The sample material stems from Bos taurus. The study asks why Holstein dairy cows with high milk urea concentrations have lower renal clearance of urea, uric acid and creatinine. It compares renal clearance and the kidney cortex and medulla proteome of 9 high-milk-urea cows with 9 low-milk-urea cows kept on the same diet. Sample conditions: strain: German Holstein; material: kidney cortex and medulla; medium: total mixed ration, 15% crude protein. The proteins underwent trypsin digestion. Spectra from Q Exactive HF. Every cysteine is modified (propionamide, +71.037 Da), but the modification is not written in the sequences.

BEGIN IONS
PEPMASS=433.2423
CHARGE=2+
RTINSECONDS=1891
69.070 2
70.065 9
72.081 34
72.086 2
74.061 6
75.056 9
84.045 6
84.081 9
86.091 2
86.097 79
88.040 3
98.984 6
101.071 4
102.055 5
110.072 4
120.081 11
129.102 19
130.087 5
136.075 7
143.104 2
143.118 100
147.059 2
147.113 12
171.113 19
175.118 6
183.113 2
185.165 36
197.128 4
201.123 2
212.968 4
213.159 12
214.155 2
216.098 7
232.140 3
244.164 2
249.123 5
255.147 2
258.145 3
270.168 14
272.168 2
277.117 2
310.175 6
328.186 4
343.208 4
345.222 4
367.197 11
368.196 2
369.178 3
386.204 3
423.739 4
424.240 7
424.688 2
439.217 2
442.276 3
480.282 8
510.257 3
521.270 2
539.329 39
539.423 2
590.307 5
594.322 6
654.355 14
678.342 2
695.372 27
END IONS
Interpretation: GITNLGYK (confident)
Modifications: none; Formula: C39H64N10O12; Calculated monoisotopic mass: 864.4705 Da; Error: -0.5 ppm; Intensity explained: 54%; Cleavages seen: 6 of 7; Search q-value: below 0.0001; Organism: Bos taurus; Stretches of unproven order: G1-I2
Peaks accounted for:
  74.06 immonium T
  84.08 immonium K-NH3
  86.10 immonium L/I
  129.10 y1-H2O
  130.09 y1-NH3
  136.08 immonium Y
  143.12 a2
  147.11 y1
  171.11 b2
  216.10 internal TN
  244.16 a3
  310.18 y2
  367.20 y3
  368.20 b4-H2O
  369.18 b4-NH3
  386.20 b4
  424.24 parent-H2O^2
  480.28 y4
  594.32 y5
  678.34 y6-NH3
  695.37 y6
Probably mixed in: VIDPVAPR (2+), giving y1 175.12, b2 213.16, b3 328.19, y3 343.21, y4 442.28, y5 539.33, y6 654.36